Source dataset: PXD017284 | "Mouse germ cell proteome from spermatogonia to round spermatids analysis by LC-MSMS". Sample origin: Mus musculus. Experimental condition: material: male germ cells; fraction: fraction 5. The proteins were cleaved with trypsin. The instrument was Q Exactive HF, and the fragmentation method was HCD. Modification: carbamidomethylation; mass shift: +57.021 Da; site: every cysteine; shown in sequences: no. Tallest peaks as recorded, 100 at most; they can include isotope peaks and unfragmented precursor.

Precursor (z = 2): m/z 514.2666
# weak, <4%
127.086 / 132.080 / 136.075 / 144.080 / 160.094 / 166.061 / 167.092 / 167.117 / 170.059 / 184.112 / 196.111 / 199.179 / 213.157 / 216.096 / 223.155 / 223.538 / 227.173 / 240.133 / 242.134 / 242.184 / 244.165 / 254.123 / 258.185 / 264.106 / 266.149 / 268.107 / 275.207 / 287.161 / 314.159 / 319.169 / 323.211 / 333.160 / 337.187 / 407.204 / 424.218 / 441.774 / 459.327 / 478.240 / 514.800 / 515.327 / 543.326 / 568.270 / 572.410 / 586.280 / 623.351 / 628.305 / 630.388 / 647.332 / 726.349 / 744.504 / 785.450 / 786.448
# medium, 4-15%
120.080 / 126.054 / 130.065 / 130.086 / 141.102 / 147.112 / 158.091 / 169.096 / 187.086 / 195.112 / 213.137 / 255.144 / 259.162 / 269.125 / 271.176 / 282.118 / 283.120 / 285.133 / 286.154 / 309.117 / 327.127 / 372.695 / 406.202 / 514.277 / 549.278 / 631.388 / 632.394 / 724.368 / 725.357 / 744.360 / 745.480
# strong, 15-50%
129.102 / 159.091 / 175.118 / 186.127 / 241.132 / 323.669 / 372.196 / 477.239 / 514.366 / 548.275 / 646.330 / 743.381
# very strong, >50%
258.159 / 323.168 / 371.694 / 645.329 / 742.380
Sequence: WVPPAASGSR - 99%
Calculated monoisotopic mass: 1026.5247 Da; Matched intensity: 68%; Bonds covered: 7 of 9; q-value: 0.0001; Order not fixed by the main ion series: W1-V2, G8-S9
Assignments: 141.10 = PA-CO internal | 158.09 = y1-NH3 | 159.09 = W immonium | 160.09 = W immonium isotope | 167.12 = PP-CO internal | 169.10 = PA internal | 175.12 = y1 | 195.11 = PP internal | 216.10 = ASG internal | 240.13 = PAA internal | 258.16 = a2 | 259.16 = a2 isotope | 266.15 = PPA internal | 286.15 = b2 | 287.16 = b2 isotope | 314.16 = y7-H2O++ | 319.17 = y3 | 323.17 = y7++ | 323.67 = y7++ isotope | 337.19 = PPAA internal | 371.69 = y8++ | 372.20 = y8++ isotope | 372.70 = y8++ 2nd isotope | 406.20 = y4 | 407.20 = y4 isotope | 424.22 = PPAAS internal | 477.24 = y5 | 478.24 = y5 isotope | 548.28 = y6 | 549.28 = y6 isotope | 628.31 = y7-NH3 | 645.33 = y7 | 646.33 = y7 isotope | 647.33 = y7 2nd isotope | 724.37 = y8-H2O | 725.36 = y8-NH3 | 742.38 = y8 | 743.38 = y8 isotope